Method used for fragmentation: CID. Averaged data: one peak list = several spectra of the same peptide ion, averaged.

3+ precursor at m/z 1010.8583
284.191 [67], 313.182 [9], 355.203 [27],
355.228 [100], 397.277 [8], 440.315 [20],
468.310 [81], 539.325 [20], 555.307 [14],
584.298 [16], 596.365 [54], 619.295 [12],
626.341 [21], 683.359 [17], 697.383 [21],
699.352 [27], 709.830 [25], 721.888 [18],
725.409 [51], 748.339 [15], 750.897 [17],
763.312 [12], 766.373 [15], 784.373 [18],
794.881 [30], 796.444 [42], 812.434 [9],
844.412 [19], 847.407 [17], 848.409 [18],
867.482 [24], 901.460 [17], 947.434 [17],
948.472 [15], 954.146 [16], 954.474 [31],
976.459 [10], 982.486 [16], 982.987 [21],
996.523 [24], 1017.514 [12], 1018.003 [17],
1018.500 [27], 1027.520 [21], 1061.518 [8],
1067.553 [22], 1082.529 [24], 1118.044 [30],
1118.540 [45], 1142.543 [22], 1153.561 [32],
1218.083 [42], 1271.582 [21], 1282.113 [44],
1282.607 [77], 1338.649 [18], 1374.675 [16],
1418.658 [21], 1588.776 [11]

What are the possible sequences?
  AVLALQEAAEAYLVGLFEDTNLC(+57.02)AIHAK (0.99)

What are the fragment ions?
355.228 -> b4, 468.310 -> b5, 1282.607 -> y23^2+ 13C, 284.191 -> b3, 596.365 -> b6, 725.409 -> b7, 1118.540 -> y20^2+ 13C, 1282.113 -> y23^2+, 796.444 -> b8, 1218.083 -> y22^2+, 1153.561 -> y21^2+, 954.474 -> y26^3+ 13C, 794.881 -> y14^2+, 1118.044 -> y20^2+, 699.352 -> y6, 1018.500 -> y18^2+ 13C, 355.203 -> y3, 709.830 -> y12^2+, 1082.529 -> y19^2+, 867.482 -> b9, 996.523 -> b10, 1067.553 -> b11, 1142.543 -> y10, 1418.658 -> y12, 982.987 -> y17^2+ 13C, 1271.582 -> y11, 1027.520 -> y9, 539.325 -> y5, 440.315 -> a5, 844.412 -> y15^2+, 1338.649 -> y24^2+, 1018.003 -> y18^2+, 954.146 -> y26^3+, 982.486 -> y17^2+, 766.373 -> y13^2+, 812.434 -> y7, 313.182 -> int ALQ, 397.277 -> int VLAL